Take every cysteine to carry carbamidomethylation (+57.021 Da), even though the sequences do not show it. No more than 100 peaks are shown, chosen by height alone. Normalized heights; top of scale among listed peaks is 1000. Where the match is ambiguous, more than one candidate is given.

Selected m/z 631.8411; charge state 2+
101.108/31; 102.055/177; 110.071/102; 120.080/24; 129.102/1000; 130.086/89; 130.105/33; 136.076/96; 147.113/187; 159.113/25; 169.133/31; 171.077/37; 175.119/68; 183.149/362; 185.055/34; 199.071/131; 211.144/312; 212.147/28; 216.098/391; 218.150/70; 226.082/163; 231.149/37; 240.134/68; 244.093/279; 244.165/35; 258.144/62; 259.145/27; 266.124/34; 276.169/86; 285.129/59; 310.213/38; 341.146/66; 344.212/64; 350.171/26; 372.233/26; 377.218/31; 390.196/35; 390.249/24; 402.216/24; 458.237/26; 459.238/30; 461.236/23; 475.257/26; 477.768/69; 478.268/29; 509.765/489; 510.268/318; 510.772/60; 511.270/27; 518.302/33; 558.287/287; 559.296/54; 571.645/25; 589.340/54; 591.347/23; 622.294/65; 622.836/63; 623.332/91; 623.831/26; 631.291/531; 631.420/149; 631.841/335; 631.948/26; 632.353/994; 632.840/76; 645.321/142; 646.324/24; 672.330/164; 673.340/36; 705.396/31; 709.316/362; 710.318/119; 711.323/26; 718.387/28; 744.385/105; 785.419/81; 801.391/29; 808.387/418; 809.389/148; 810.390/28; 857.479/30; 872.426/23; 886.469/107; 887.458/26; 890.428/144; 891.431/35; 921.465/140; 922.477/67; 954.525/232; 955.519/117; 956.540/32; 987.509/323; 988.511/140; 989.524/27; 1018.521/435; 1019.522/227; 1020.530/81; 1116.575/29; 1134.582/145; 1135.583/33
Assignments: 147.113: y1 +K, 390.196: y3 +NE, 461.236: y4 +A, 558.287: y5 +P, 672.330: y6 +N, 785.419: y7 +I, 886.469: y8 +T, 1134.582: y10 +FT, 276.169: b2 +KF, 377.218: b3 +T, 591.347: b5 +TI, 705.396: b6 +N, 987.509: b9 +PAN, 1116.575: b10 +E, 129.102: y1-H2O, 130.086: y1-NH3, 258.144: y2-H2O, 101.108: a1, 622.836: prec-H2O++, 623.332: prec-NH3++, 631.841: prec++, 350.171: int(FTT), 102.055: imm(E), 120.080: imm(F), 130.105: y1-H2O isotope, 623.831: prec-NH3++ isotope, 988.511: b9 isotope, 1135.583: y10 isotope
Best candidate: KFTTINPANEK (confidence 0.99)
Modifications: none
Molecular formula: C56H91N15O18
Calculated mass: 1261.6667 Da
Bonds covered: 10 of 10
Protein: Aldehyde dehydrogenase domain-containing protein (100119724, A0A7M7QAD0)
Location: 32-42

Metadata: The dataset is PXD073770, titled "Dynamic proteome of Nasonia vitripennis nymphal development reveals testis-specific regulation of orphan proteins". This sample is of Nasonia vitripennis origin. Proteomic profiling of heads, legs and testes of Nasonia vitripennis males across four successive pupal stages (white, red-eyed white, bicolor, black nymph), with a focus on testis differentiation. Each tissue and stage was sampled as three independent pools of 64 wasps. The proteins had been digested by trypsin. Instrument | Q Exactive HF.